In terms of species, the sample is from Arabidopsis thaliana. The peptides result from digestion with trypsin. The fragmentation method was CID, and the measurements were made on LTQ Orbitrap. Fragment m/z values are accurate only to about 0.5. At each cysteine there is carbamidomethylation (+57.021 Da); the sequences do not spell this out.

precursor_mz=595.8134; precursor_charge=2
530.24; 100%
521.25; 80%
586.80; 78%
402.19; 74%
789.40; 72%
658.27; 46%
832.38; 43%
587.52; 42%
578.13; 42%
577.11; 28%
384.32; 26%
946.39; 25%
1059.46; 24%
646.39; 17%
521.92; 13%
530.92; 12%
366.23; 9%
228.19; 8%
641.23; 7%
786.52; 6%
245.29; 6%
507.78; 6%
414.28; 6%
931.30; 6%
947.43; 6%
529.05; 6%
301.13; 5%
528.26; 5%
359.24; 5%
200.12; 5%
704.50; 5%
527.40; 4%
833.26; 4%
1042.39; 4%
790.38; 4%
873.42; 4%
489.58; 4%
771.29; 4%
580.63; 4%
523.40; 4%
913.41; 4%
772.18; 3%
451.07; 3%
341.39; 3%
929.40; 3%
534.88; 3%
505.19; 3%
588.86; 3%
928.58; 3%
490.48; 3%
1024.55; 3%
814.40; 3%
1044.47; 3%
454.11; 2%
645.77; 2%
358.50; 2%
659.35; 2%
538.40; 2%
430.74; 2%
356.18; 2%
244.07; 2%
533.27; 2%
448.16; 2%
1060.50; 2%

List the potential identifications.
1) KDGTPFWNLL - 0.99

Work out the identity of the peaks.
228.19 = y2-NH3; 244.07 = b2; 245.29 = y2; 301.13 = b3; 359.24 = y3; 384.32 = b4-H2O; 402.19 = b4; 528.26 = y4-NH3; 530.24 = b9 2+; 586.80 = precursor-H2O 2+; 646.39 = b6; 789.40 = y6; 790.38 = y6 13C; 814.40 = b7-H2O; 832.38 = b7; 833.26 = b7 13C; 873.42 = y7-NH3; 946.39 = b8; 1042.39 = b9-NH3; 1044.47 = y9-H2O; 1059.46 = b9; 1060.50 = b9 13C

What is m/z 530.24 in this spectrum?
The identity of the m/z 530.24 peak is b9 2+: the first 9 residues (KDGTPFWNL), charge 2+.